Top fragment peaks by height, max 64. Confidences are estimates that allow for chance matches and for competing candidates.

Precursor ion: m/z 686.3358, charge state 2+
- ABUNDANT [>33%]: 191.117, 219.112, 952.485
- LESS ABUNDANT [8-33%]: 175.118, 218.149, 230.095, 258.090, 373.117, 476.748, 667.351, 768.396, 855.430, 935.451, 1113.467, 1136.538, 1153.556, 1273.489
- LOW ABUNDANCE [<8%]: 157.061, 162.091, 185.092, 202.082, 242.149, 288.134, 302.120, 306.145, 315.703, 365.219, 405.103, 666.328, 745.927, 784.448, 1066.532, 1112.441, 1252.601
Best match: AFSNPSTNSYKR
Conf.: very strong
PTMs: none
Bond coverage: 7 of 11
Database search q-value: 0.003
Specificity: one end was not made by the enzyme
Fragment annotation:
175.118 → y1
185.092 → int PS
191.117 → a2
202.082 → int SN
219.112 → b2
288.134 → b3-H2O
306.145 → b3
476.748 → y8++
667.351 → y5
768.396 → y6
855.430 → y7
935.451 → y8-NH3
952.485 → y8
1066.532 → y9
1136.538 → y10-NH3
1153.556 → y10

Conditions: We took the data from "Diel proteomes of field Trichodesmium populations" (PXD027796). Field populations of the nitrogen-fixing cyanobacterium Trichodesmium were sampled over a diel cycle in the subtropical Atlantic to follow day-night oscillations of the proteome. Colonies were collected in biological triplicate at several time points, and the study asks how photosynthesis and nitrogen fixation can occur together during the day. The sample: organism: Trichodesmium; material: colonies of mixed morphology; setting: open ocean surface, subtropical Atlantic; extract: SDS protein extract, tryptic digest. The proteins underwent trypsin digestion. MS/MS acquired on Q Exactive HF.